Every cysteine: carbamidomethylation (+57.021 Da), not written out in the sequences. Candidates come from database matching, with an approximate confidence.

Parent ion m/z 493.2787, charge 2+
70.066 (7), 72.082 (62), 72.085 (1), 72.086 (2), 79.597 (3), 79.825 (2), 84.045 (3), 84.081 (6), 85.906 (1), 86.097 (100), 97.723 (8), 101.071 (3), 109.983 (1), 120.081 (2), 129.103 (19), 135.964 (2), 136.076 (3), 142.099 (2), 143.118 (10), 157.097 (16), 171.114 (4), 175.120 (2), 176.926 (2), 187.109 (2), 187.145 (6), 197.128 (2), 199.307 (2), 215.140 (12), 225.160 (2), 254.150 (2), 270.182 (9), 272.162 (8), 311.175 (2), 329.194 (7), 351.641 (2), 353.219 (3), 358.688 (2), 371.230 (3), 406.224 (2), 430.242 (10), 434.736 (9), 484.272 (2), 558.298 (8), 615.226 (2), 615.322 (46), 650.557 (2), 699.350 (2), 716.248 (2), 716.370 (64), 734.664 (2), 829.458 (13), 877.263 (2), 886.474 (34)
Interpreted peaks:
  175.120 y1 +R
  329.194 y3 +GP
  430.242 y4 +T
  558.298 y5 +Q
  615.322 y6 +G
  716.370 y7 +T
  358.688 y7(2+)
  829.458 y8 +L
  886.474 y9 +G
  157.097 b2 +VG
  270.182 b3 +L
  371.230 b4 +T
  699.350 y7-NH3
  406.224 y8-H2O(2+)
  434.736 y9-H2O(2+)
  353.219 b4-H2O
  129.103 a2
  484.272 parent-H2O(2+)
  143.118 int GL-CO
  171.114 int GL
  187.145 int LT-CO
  197.128 int LT-H2O
  215.140 int LT
  254.150 int GLT-H2O
  272.162 int GLT
  70.066 immonium P
  72.082 immonium V
  84.045 immonium Q-NH3
  86.097 immonium L/I
  101.071 immonium Q
Putative IDs:
* VGLTGQTGPR	0.99
Modified residues: none | Chemical formula: C41H72N14O14 | Monoisotopic mass: 984.5352 Da | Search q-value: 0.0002 | From protein: Uncharacterized protein (NEMVEDRAFT_v1g204742, A7S046) | Residues: 269-278 | Organism: Nematostella vectensis

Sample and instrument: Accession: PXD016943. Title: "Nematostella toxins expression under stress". The sample was taken from Nematostella vectensis. The sample: material: whole polyps (3 females pooled); strain: North Carolina population; treatment: control (20 °C, normal conditions). Digestion of the proteins employed trypsin. The mass spectrometer used was Q Exactive, with HCD as the fragmentation method.